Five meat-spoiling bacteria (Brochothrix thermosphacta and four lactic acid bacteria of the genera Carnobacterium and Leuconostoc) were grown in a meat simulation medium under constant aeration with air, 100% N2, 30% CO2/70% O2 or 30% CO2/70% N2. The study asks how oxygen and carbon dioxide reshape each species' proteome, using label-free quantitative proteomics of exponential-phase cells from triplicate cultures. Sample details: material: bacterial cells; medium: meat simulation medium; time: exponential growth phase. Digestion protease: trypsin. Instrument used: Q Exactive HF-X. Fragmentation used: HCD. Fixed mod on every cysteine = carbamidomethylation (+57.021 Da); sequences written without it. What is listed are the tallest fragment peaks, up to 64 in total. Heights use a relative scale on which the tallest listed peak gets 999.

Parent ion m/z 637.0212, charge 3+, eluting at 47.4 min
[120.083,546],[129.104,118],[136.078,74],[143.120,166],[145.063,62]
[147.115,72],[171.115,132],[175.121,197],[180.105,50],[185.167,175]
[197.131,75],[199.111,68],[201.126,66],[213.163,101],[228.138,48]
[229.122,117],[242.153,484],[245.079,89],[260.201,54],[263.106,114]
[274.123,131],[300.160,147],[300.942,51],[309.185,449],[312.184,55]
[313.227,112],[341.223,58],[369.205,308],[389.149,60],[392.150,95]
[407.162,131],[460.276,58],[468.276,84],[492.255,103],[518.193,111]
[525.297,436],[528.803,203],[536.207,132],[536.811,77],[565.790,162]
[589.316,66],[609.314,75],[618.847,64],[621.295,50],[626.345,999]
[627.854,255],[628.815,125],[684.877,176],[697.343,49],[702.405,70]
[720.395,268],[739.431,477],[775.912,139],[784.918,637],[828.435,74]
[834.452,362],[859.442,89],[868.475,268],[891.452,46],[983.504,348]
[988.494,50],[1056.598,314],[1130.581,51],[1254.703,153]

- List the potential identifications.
  AGLVEANPTPEKIEWVR - high

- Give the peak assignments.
  y1 = 175.121 | b3 = 242.153 | int(VEA) = 300.160 | a4 = 313.227 | b4 = 341.223 | y3 = 460.276 | y8++ = 528.803 | y4 = 589.316 | y10-H2O++ = 618.847 | y10++ = 627.854 | y11++ = 684.877 | y5 = 702.405 | y12++ = 720.395 | y13-H2O++ = 775.912 | y13++ = 784.918 | y14++ = 834.452 | y8 = 1056.598 | y10 = 1254.703

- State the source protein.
  Glutamate--tRNA ligase (gltX, A0AAW9K4M5, Carnobacterium maltaromaticum), residues 350 to 366.

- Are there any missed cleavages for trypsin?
  The peptide has 1, after K12.

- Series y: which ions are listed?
  y1, y3, y4, y5, y8, y10, y11, y12, y13 and y14.

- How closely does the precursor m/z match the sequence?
  The calculated m/z equals 637.0108; accordingly, the error equals +16.4 ppm.